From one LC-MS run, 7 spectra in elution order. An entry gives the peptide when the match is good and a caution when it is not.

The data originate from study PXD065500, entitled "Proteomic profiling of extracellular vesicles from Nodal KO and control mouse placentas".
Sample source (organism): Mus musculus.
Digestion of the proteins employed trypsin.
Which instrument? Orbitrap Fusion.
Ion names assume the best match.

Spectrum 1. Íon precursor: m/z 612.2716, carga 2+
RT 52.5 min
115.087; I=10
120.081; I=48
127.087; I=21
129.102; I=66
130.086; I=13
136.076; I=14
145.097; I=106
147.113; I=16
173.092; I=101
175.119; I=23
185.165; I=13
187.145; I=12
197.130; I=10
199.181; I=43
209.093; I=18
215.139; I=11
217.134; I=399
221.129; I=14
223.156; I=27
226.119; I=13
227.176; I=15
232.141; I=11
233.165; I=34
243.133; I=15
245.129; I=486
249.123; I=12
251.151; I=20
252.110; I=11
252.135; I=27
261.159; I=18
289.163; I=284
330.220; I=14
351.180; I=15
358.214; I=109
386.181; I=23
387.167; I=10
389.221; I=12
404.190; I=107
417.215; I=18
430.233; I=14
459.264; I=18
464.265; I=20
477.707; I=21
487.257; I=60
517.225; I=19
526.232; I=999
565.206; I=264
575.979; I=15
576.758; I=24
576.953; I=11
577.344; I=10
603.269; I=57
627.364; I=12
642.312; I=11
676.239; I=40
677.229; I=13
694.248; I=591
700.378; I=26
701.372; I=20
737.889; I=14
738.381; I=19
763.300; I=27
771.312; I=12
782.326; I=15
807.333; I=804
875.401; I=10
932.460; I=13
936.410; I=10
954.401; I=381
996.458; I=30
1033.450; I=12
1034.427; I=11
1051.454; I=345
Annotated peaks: {"175.12": "y1 +R", "232.14": "y2 +G", "289.16": "y3 +G", "404.19": "y4 +N[+0.9840]", "565.21": "y5 +C[+58.0055]", "694.25": "y6 +E", "807.33": "y7 +I", "954.40": "y8 +F", "477.71": "y8++", "1051.45": "y9 +P", "526.23": "y9++", "576.76": "y10++ +T", "173.09": "b2 +AT", "417.22": "b4 +PF", "386.18": "y4-H2O", "387.17": "y4-NH3", "676.24": "y6-H2O", "677.23": "y6-NH3", "1033.45": "y9-H2O", "1034.43": "y9-NH3", "517.23": "y9-H2O++", "252.14": "b3-H2O", "145.10": "a2", "389.22": "a4", "603.27": "p-H2O++", "215.14": "int IE-CO", "217.13": "int PF-CO", "233.17": "int FI-CO", "243.13": "int IE", "245.13": "int PF", "261.16": "int FI", "358.21": "int PFI", "459.26": "int TPFI", "487.26": "int PFIE", "763.30": "int PFIEC[+58.0055]N[+0.9840]", "120.08": "imm F"}
Call: ATPFIEC[+58.0055]N[+0.9840]GGR [90%]

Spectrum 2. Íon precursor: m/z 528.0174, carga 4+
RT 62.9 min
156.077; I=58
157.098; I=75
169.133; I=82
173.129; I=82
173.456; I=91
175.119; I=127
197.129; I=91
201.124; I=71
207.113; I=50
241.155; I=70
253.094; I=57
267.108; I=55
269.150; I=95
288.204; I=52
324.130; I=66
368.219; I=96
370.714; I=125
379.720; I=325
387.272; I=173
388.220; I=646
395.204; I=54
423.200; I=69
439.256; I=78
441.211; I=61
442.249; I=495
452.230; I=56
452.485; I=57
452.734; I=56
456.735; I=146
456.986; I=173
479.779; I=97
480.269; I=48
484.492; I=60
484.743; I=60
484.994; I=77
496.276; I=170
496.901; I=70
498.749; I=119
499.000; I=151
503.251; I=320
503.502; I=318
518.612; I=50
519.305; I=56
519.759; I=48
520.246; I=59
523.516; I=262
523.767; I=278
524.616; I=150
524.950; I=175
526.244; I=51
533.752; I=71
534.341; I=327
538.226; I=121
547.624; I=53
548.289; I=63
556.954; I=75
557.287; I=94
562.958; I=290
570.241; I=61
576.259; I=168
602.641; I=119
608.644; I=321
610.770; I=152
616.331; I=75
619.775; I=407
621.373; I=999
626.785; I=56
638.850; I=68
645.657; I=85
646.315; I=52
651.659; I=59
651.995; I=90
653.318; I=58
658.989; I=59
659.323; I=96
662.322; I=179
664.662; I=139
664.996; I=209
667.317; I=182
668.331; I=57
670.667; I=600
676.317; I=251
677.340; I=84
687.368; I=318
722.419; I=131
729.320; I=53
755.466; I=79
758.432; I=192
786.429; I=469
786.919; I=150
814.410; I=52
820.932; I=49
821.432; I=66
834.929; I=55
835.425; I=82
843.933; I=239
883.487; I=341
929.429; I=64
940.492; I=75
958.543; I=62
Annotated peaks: {"175.12": "y1 +R", "288.20": "y2 +L", "387.27": "y3 +V", "534.34": "y4 +F", "621.37": "y5 +S", "758.43": "y6 +H", "379.72": "y6++", "958.54": "y8 +SL", "479.78": "y8++", "524.62": "y14+++", "843.93": "y15++ +N[+0.9840]", "562.96": "y15+++", "608.64": "y16+++ +H", "456.74": "y16++++", "651.66": "y17+++ +E", "670.67": "y18+++ +G", "503.25": "y18++++", "157.10": "b2 +VG", "423.20": "b4 +EH", "538.23": "b5 +N[+0.9840]", "576.26": "b11++", "619.78": "b12++ +S", "676.32": "b13++ +L", "496.90": "b14+++ +H", "645.66": "b18+++", "370.71": "y6-H2O++", "834.93": "y15-H2O++", "835.43": "y15-NH3++", "610.77": "b12-H2O++", "667.32": "b13-H2O++", "395.20": "a4", "523.52": "p-H2O++++", "523.77": "p-NH3++++", "173.13": "int SL-CO", "201.12": "int SL", "253.09": "int HN[+0.9840]", "267.11": "int EH", "324.13": "int GEH", "442.25": "int GRDL", "456.99": "y16++++ 13C", "503.50": "y18++++ 13C", "524.95": "y14+++ 13C", "652.00": "y17+++ 13C"}
Call: VGEHN[+0.9840]GGRDLDSLHSFVLR [90%]

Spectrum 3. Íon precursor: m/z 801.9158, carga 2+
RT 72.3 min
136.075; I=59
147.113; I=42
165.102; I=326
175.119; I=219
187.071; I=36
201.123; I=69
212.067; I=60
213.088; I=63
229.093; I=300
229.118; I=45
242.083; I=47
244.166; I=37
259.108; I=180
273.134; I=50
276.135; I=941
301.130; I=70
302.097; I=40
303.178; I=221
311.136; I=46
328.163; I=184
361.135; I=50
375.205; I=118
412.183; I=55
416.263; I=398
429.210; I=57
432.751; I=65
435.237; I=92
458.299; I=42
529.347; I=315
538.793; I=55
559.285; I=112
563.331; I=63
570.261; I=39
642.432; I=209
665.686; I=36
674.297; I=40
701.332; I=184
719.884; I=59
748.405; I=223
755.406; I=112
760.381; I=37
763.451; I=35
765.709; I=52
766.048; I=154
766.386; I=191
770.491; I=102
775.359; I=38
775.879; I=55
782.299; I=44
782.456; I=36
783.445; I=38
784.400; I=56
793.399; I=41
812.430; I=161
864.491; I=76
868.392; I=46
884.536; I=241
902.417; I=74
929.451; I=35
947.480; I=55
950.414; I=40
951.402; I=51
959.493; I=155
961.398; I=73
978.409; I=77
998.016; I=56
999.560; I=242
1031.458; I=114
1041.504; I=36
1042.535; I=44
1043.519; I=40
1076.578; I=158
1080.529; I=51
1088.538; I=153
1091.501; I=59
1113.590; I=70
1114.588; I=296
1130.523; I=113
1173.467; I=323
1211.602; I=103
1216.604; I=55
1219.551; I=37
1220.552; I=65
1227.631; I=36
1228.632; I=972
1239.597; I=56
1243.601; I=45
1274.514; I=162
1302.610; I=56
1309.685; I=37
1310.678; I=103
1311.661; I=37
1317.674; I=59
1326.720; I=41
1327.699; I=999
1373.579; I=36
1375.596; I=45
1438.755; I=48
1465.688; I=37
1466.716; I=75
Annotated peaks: {"175.12": "y1 +R", "303.18": "y2 +Q", "416.26": "y3 +L", "529.35": "y4 +L", "642.43": "y5 +L", "770.49": "y6 +Q", "884.54": "y7 +N", "999.56": "y8 +D", "1114.59": "y9 +N[+0.9840]", "1228.63": "y10 +N", "1327.70": "y11 +V", "276.14": "b2 +FQ", "375.21": "b3 +V", "961.40": "b8", "1211.60": "y10-NH3", "1309.69": "y11-H2O", "1310.68": "y11-NH3", "259.11": "b2-NH3", "793.40": "p-NH3++", "1311.66": "y11-NH3 13C"}
Call: FQVNN[+0.9840]DNQLLLQR [85%] or FQVN[+0.9840]NDNQLLLQR [15%]
The fragments leave the site open.

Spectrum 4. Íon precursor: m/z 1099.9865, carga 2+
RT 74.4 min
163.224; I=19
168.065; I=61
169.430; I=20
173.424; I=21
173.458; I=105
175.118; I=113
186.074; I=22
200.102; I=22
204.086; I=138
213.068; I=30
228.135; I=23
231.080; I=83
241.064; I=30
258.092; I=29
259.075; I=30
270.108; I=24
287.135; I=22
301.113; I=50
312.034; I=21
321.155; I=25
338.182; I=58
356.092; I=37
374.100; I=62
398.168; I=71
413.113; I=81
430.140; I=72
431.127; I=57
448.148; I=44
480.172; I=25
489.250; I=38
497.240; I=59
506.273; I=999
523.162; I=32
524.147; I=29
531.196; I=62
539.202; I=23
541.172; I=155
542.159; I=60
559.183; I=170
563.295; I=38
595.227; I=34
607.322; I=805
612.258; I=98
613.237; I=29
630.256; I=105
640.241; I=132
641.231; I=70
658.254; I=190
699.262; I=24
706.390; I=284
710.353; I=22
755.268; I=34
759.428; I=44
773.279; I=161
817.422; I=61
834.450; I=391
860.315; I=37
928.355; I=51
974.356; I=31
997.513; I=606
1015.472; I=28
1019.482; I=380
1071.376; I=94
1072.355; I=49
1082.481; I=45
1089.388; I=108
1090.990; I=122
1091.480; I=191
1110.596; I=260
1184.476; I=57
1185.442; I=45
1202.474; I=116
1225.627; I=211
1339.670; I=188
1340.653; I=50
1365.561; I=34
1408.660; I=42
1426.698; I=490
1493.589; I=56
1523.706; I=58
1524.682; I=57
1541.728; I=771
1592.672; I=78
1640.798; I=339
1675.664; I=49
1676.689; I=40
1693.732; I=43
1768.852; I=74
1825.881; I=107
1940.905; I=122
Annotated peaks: {"175.12": "y1 +R", "338.18": "y2 +Y", "506.27": "y4 +PA", "607.32": "y5 +T", "706.39": "y6 +V", "834.45": "y7 +Q", "997.51": "y8 +Y", "1110.60": "y9 +I", "1225.63": "y10 +D", "1339.67": "y11 +N", "1426.70": "y12 +S", "1541.73": "y13 +D", "1640.80": "y14 +V", "1768.85": "y15 +Q", "1825.88": "y16 +G", "1940.91": "y17 +N[+0.9840]", "1019.48": "y18++ +P", "259.08": "b2 +C[+58.0055]P", "374.10": "b3 +N[+0.9840]", "431.13": "b4 +G", "559.18": "b5 +Q", "658.25": "b6 +V", "773.28": "b7 +D", "860.32": "b8 +S", "974.36": "b9 +N", "1089.39": "b10 +D", "1202.47": "b11 +I", "1493.59": "b13 +YQ", "1592.67": "b14 +V", "321.16": "y2-NH3", "489.25": "y4-NH3", "817.42": "y7-NH3", "1523.71": "y13-H2O", "241.06": "b2-H2O", "356.09": "b3-H2O", "413.11": "b4-H2O", "541.17": "b5-H2O", "542.16": "b5-NH3", "640.24": "b6-H2O", "641.23": "b6-NH3", "755.27": "b7-H2O", "1071.38": "b10-H2O", "1072.36": "b10-NH3", "1185.44": "b11-NH3", "1676.69": "b15-NH3", "231.08": "a2", "531.20": "a5", "630.26": "a6", "1090.99": "p-H2O++", "1091.48": "p-NH3++", "228.14": "int QV", "270.11": "int PN[+0.9840]G", "301.11": "int N[+0.9840]GQ", "398.17": "int PN[+0.9840]GQ", "497.24": "int PN[+0.9840]GQV", "612.26": "int PN[+0.9840]GQVD", "1340.65": "y11 13C"}
Call: C[+58.0055]PN[+0.9840]GQVDSNDIYQVTPAYR [90%]

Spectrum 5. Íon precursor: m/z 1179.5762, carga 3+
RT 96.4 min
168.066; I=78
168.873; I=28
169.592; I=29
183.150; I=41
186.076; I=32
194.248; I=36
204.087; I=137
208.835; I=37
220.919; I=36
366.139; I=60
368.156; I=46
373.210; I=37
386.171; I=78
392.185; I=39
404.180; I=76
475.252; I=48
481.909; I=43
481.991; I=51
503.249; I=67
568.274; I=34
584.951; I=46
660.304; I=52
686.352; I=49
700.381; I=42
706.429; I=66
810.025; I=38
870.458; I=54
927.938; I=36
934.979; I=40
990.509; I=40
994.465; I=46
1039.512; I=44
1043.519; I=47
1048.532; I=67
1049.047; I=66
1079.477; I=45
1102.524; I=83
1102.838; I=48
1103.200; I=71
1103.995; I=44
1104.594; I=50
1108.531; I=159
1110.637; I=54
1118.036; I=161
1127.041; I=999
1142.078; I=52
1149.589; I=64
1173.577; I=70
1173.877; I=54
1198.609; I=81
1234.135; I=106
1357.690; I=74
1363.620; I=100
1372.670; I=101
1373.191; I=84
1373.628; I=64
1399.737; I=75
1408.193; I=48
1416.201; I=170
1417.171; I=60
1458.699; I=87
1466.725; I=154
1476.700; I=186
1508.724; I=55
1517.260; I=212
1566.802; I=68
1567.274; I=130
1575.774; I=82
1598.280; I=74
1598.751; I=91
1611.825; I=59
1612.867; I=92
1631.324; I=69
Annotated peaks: {"1149.59": "y11", "1399.74": "y13 +HL", "700.38": "y13++", "1611.83": "y15 +PD", "870.46": "y16++ +K", "934.98": "y17++ +E", "1048.53": "y19++ +VQ", "1198.61": "y21++ +NW", "1234.14": "y22++ +A", "1372.67": "y24++ +NY", "1416.20": "y25++ +S", "1466.73": "y26++ +T", "1517.26": "y27++ +T", "1566.80": "y28++ +V", "404.18": "b5", "503.25": "b6 +V", "1567.27": "b30++", "990.51": "y18-NH3++", "1508.72": "y27-NH3++", "386.17": "b5-H2O", "475.25": "a6", "1173.58": "p-NH3+++", "373.21": "int AVTT", "1049.05": "y19++ 13C", "1373.19": "y24++ 13C"}
Call: SSTGAVTTSNYANWVQEKPDHLFTGLIGGTNNR with an M+1 precursor [90%]

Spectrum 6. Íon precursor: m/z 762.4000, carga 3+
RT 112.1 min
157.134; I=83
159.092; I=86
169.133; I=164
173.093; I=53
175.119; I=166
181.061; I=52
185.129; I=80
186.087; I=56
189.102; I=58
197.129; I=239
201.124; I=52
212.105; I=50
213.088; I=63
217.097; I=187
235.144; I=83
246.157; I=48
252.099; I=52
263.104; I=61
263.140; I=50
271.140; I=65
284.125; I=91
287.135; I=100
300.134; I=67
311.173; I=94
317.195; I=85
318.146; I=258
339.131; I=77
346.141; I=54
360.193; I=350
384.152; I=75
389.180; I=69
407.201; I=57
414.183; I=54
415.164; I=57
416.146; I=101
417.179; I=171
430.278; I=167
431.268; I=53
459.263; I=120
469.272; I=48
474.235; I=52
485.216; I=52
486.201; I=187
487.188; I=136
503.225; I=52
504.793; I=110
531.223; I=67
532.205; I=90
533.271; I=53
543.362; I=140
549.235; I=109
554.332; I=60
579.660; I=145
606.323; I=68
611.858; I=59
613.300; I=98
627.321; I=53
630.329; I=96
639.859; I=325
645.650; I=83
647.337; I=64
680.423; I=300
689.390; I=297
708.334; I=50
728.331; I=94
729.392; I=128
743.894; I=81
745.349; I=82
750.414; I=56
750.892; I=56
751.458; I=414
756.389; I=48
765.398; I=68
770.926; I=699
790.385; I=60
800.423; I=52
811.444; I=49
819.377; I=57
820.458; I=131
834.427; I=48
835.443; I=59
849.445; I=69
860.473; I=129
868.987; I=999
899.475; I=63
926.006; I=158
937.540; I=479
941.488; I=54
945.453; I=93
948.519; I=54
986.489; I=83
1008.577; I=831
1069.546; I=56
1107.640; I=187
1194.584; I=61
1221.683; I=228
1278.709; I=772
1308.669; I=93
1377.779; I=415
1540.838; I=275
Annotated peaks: {"175.12": "y1 +R", "246.16": "y2 +A", "317.20": "y3 +A", "430.28": "y4 +L", "543.36": "y5 +I", "680.42": "y6 +H", "751.46": "y7 +A", "937.54": "y8 +W", "469.27": "y8++", "1008.58": "y9 +A", "504.79": "y9++", "1107.64": "y10 +V", "554.33": "y10++", "1221.68": "y11 +N", "1278.71": "y12 +G", "639.86": "y12++", "1377.78": "y13 +V", "689.39": "y13++", "1540.84": "y14 +Y", "770.93": "y14++", "820.46": "y15++ +V", "868.99": "y16++ +P", "926.01": "y17++ +N", "263.10": "b2 +FN[+0.9840]", "549.24": "b5 +TAN", "745.35": "b7 +PV", "860.47": "y16-NH3++", "346.14": "b3-H2O", "417.18": "b4-H2O", "531.22": "b5-H2O", "532.21": "b5-NH3", "728.33": "b7-NH3", "756.39": "p-H2O+++", "157.13": "int LA-CO", "169.13": "int PV-CO", "173.09": "int TA", "185.13": "int LA", "186.09": "int AN", "197.13": "int PV", "212.11": "int NP", "235.14": "int VY-CO", "263.14": "int VY", "271.14": "int VGN", "287.14": "int TAN", "311.17": "int NPV", "360.19": "int PVY", "459.26": "int PVYV", "474.24": "int NPVY", "630.33": "int PVYVGN", "159.09": "imm W"}
Call: FN[+0.9840]TANPVYVGNVAWAHILAAR [40%]

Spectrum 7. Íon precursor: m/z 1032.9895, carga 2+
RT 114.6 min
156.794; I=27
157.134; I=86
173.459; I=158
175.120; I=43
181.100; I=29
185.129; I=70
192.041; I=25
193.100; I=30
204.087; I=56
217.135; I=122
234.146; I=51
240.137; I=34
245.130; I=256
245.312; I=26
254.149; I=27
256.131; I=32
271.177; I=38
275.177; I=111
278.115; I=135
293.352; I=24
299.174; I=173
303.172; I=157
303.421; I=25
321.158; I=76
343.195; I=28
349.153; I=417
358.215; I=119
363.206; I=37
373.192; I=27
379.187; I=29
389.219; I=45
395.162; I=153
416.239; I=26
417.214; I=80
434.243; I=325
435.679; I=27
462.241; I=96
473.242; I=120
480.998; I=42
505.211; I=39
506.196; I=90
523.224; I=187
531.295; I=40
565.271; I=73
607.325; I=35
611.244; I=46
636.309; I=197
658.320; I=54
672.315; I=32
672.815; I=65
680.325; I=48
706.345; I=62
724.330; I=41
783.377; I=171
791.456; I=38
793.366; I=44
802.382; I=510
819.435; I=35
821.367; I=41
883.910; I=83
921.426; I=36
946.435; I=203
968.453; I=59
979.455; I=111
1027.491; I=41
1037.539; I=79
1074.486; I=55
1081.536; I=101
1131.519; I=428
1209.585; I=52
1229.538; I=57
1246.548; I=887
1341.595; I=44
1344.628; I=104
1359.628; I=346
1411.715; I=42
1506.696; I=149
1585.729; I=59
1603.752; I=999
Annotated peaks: {"234.15": "y2 +SK", "395.16": "y3 +C[+58.0055]", "523.22": "y4 +Q", "636.31": "y5 +I", "783.38": "y6 +F", "946.44": "y7 +Y", "1074.49": "y8 +Q", "1131.52": "y9 +G", "1246.55": "y10 +N[+0.9840]", "1359.63": "y11 +L", "680.33": "y11++", "1506.70": "y12 +F", "1603.75": "y13 +P", "802.38": "y13++", "883.91": "y14++ +Y", "185.13": "b2 +AI", "299.17": "b4 +GG", "462.24": "b5 +Y", "706.35": "b7 +PF", "819.44": "b8 +L", "505.21": "y4-H2O", "506.20": "y4-NH3", "1229.54": "y10-NH3", "1341.60": "y11-H2O", "1585.73": "y13-H2O", "793.37": "y13-H2O++", "157.13": "a2", "271.18": "a4", "434.24": "a5", "791.46": "a8", "217.14": "int PF-CO", "245.13": "int PF", "278.12": "int GGY", "349.15": "int GQY", "358.22": "int PFL", "389.22": "int FIQ", "473.24": "int PFLN[+0.9840]", "658.32": "int PFLN[+0.9840]GQ"}
Call: AIGGYPFLN[+0.9840]GQYFIQC[+58.0055]SK [90%]